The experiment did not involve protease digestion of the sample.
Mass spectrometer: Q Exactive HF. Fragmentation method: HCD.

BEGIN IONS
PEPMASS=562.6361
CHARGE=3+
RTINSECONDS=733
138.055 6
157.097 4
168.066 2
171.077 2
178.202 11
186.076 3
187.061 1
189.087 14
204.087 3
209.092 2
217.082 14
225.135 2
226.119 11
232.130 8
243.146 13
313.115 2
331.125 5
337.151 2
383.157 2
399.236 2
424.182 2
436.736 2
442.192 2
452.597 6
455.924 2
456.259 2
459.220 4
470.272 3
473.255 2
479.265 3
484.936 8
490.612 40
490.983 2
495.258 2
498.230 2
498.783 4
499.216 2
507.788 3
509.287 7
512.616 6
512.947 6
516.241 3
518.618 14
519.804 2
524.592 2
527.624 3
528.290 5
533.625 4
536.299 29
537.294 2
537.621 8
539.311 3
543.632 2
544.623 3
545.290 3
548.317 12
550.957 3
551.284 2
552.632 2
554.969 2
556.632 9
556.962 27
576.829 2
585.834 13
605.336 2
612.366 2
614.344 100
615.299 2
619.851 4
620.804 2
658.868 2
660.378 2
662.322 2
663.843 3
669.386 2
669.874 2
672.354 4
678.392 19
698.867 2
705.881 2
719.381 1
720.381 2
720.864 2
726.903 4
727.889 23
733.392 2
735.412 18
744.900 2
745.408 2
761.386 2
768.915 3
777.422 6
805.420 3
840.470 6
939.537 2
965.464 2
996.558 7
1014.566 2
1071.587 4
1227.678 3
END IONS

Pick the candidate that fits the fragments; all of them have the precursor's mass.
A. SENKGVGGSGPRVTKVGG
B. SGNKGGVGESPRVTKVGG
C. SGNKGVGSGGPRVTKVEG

SENKGVGGSGPRVTKVGG, option A. Number of matched b and y ions: 17 for A, 4 for B and 0 for C.

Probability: 99%
Assignments: 614.34 [y14++], 490.61 [y16+++], 536.30 [y12++], 556.96 [precursor-NH3+++], 727.89 [b15++], 678.39 [y15++], 735.41 [y16++], 217.08 [b2], 189.09 [a2], 243.15 [int NK], 585.83 [y13++], 556.63 [precursor-H2O+++], 232.13 [y3], 996.56 [y11-H2O], 452.60 [y15+++], 777.42 [b16++], 331.13 [b3], 157.10 [int GV], 1071.59 [y12], 533.63 [y17+++], 498.78 [y11-H2O++], 726.90 [y16-NH3++], 459.22 [b4], 516.24 [b5], 470.27 [y10-H2O++], 663.84 [b14++], 768.92 [b16-NH3++], 507.79 [y11++], 1227.68 [y14], 939.54 [y10-H2O], 499.22 [b5-NH3], 442.19 [b4-NH3], 498.23 [b5-H2O], 576.83 [y13-H2O++], 313.12 [b3-H2O], 399.24 [int NKGV], 669.39 [y15-H2O++], 1014.57 [y11], 605.34 [y14-H2O++], 669.87 [y15-NH3++], 719.38 [b15-NH3++]